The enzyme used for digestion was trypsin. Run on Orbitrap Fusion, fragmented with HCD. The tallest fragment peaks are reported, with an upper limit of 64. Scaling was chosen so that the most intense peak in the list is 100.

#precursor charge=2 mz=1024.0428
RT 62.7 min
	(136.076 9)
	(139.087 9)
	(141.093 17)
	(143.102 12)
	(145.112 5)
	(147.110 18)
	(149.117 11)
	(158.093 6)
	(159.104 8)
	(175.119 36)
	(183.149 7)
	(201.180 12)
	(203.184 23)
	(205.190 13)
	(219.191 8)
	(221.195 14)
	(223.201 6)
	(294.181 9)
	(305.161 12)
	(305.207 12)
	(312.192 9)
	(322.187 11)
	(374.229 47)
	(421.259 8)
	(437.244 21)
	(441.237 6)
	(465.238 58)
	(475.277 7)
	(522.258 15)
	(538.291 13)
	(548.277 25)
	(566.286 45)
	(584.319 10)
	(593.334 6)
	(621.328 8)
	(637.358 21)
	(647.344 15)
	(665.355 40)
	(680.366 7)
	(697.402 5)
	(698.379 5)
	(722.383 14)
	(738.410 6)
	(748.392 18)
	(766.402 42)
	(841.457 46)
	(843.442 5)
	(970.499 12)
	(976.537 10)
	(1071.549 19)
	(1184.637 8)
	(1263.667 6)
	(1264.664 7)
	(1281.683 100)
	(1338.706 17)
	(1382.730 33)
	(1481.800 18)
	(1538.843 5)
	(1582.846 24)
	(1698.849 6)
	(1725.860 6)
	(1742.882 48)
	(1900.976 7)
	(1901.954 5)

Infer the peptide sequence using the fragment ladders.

The 2+ precursor ion, m/z 1024.0428, has neutral mass 2046.071 Da.

y ions read from the C-terminal end; the starting point is water plus a proton (19.018):
y1 175.119: +156.101 = R
y2 322.187: +147.068 = F
y3 421.259: +99.072 = V
y4 584.319: +163.060 = Y
y5 697.402: +113.083 = L/I
y7 841.457: +144.055 = possibly G + S
y8 970.499: +129.042 = E
y9 1071.549: +101.050 = T
y10 1184.637: +113.088 = L/I
y11 1281.683: +97.046 = P
y12 1382.730: +101.047 = T
y13 1481.800: +99.070 = V
y14 1582.846: +101.046 = T
The last y ion falls 464.23 short of MH+, which corresponds to C(+57.02) with the terminal +304.21

b-ion ladder, read starting at the N-terminus, from a single proton (1.007):
b1 465.238: +464.231 = C(+57.02) with the terminal +304.21
b2 566.286: +101.048 = T
b3 665.355: +99.069 = V
b4 766.402: +101.047 = T
b6 976.537: +210.135 = possibly L/I + P
b? 1263.667: +287.130 = possibly M + R, or T + W

Given the precursor mass, the b ion at 1263.667 and the y ion at 841.457 break bonds that are 57.04 apart: G
Given the precursor mass, the b ion at 1263.667 and the y ion at 697.402 break bonds that are 87.02 apart: S

Match: [iTRAQ8plex]-C[Carbamidomethyl]TVTPLTEGSLYVFR, calculated mass 2046.076 Da. The ladders do not distinguish L from I.

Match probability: 0.99
Explained peaks: imm. Y = 136.08; y1-NH3 = 158.09; y1 = 175.12; internal-TPL-H2O = 294.18; y2-NH3 = 305.16; internal-TPL = 312.19; y2 = 322.19; y3 = 421.26; a1 = 437.24; internal-PLTE = 441.24; b1 = 465.24; a2 = 538.29; b2-H2O = 548.28; b2 = 566.29; y4 = 584.32; a3 = 637.36; b3-H2O = 647.34; b3 = 665.36; y5 = 697.40; a4 = 738.41; b4-H2O = 748.39; b4 = 766.40; y7 = 841.46; y8 = 970.50; b6 = 976.54; y9 = 1071.55; y10 = 1184.64; b9 = 1263.67; y11-NH3 = 1264.66; y11 = 1281.68; y12 = 1382.73; y13 = 1481.80; y14 = 1582.85